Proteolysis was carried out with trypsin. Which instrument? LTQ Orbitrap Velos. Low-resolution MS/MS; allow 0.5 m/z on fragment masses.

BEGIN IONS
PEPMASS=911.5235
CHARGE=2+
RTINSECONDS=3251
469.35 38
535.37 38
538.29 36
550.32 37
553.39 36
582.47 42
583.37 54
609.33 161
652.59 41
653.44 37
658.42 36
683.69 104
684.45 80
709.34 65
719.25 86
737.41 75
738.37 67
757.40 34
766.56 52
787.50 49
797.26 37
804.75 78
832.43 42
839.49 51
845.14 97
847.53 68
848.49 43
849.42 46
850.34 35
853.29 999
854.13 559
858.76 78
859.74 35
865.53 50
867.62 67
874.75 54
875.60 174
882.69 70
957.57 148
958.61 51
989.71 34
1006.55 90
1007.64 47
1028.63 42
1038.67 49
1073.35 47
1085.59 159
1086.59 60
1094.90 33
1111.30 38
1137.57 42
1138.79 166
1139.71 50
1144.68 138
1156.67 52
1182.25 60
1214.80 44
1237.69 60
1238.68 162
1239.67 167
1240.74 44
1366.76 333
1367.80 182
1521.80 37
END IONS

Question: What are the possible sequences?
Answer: ALSLAPLAGAGLELQLER - 99%

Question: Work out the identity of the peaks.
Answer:
| m/z | ion |
|---|---|
| 1366.76 | y13 |
| 1367.80 | y13 iso1 |
| 1085.59 | y10 |
| 957.57 | y8 |
| 683.69 | y13++ |
| 719.25 | b8-H2O or y14++ |
| 737.41 | b8 |
| 847.53 | b10-H2O |
| 709.34 | a8 |
| 1086.59 | y10 iso1 |
| 1156.67 | y11 |
| 958.61 | y8 iso1 |
| 865.53 | b10 |
| 787.50 | y6 |
| 848.49 | b10-H2O iso1 |
| 1028.63 | y9 |
| 535.37 | b6-H2O |
| 553.39 | b6 |
| 658.42 | y5 |

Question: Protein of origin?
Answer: Protein HEG homolog 1 (HEG1, Q9ULI3), residues 41 to 58.

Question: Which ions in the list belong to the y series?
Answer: y5, y6, y8, y9, y10, y11 and y13.

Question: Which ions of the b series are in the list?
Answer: b6, b8 and b10.